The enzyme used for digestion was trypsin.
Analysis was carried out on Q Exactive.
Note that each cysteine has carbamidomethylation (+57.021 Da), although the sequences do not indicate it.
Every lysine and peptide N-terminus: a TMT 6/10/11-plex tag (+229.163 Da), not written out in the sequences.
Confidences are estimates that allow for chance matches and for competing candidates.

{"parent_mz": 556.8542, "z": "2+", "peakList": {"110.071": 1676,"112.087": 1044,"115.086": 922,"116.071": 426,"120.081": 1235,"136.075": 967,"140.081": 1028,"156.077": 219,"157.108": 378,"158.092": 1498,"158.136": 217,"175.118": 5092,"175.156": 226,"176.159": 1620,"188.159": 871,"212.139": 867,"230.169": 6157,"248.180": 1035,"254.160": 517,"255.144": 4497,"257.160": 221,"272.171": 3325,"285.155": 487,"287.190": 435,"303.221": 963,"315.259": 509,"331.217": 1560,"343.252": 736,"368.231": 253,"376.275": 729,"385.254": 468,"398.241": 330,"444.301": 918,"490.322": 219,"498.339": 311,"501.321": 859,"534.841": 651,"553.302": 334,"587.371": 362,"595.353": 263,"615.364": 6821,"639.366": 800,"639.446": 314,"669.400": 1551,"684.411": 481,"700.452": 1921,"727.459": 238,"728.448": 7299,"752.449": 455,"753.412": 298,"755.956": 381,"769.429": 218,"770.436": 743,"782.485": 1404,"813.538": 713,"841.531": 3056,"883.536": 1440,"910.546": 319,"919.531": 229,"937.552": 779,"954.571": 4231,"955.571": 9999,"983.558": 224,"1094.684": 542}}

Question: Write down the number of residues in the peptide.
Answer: 8 residues.

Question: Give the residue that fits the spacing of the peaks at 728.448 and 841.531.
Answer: Peak-to-peak difference 113.083; matches leucine or isoleucine (L/I), residue mass 113.084.

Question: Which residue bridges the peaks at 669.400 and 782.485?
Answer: Difference 113.085, in line with leucine or isoleucine (L/I) (residue mass 113.084).

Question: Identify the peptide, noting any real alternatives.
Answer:
1) TLGNLIPR (confidence 99%)

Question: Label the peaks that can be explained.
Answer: immonium R-NH3 112.09, y1-H2O 157.11, y1-NH3 158.09, y1 175.12, intact tag 230.17, y2-H2O 254.16, y2-NH3 255.14, y2 272.17, internal-LGN 285.16, a1 303.22, b1 331.22, y3-NH3 368.23, y3 385.25, internal-LGNL 398.24, b2 444.30, y4 498.34, b3 501.32, a4 587.37, y5-NH3 595.35, b4 615.36, y6 669.40, a5 700.45, b5 728.45, y7 782.49, a6 813.54, b6 841.53

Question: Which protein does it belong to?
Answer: cyclin-dependent kinase (NEMVEDRAFT_v1g80454, A7RGB2), residues 218 to 225.

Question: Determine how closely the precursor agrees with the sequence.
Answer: Taking 556.8531 as the calculated m/z, the error equals +2.0 ppm.

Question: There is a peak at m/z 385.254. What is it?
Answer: The ion observed at m/z 385.254 is y3. It represents the last 3 residues (IPR), charge 1+.